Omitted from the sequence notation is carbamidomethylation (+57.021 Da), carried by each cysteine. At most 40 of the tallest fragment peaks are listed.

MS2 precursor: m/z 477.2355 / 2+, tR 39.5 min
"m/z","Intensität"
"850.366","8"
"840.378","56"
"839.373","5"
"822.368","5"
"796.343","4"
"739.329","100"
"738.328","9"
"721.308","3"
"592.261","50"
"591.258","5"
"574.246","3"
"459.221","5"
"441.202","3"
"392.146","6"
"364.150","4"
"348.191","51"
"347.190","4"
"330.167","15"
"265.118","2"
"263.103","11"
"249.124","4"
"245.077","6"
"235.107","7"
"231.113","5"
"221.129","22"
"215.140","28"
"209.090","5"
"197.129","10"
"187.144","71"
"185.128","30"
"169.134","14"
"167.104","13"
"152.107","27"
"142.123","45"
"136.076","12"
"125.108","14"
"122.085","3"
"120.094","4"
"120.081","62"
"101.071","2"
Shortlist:
1. LTFDEYR[+10.0083] - 0.99
Modifications: a heavy SILAC label on R7 | Calculated mass: 952.4530 Da | Mass error: +3.6 ppm | Explained intensity: 75% | Bond coverage: 5 of 6 | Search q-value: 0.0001 | Protein: Annexin A3 (ANXA3, P12429)
Interpreted peaks: 739.329 y5 | 187.144 a2 | 120.081 imm. F | 840.378 y6 | 348.191 y2 | 592.261 y4 | 185.128 y1 | 215.140 b2 | 221.129 int(TF-CO) | 136.076 imm. Y | 263.103 int(FD) | 197.129 b2-H2O | 235.107 int(FD-CO) | 392.146 int(FDE) | 245.077 int(DE) | 231.113 int(TF-H2O) | 459.221 b4-H2O | 822.368 y6-H2O | 249.124 int(TF) | 364.150 int(TFD) | 574.246 y4-H2O

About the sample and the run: Sample conditions: organism: Homo sapiens; hepatitis C virus; strain: Huh7.5; material: cell lysate streptavidin pull-down; extract: biotinylated proteins, streptavidin enrichment, in-gel trypsin digest. Peptides were produced with trypsin as the protease. Spectra were recorded on Q Exactive using HCD fragmentation.